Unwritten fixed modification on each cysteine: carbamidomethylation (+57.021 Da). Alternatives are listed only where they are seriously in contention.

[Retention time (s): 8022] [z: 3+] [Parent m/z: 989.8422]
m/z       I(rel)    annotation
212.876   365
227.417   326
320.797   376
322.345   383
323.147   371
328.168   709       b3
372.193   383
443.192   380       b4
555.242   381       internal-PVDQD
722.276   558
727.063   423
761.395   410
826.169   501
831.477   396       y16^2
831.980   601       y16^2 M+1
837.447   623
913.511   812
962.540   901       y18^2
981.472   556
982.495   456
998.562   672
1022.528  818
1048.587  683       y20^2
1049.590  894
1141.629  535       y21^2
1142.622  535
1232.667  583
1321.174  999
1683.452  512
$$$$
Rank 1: MPVDQDWTAVYPAATPFRPGSVPLPVR
Conf.: 60%
Other candidates: something else, 40%

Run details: The biological source of the sample is Sparus aurata. The protein sample was treated with trypsin for digestion. Spectra were acquired on Q Exactive.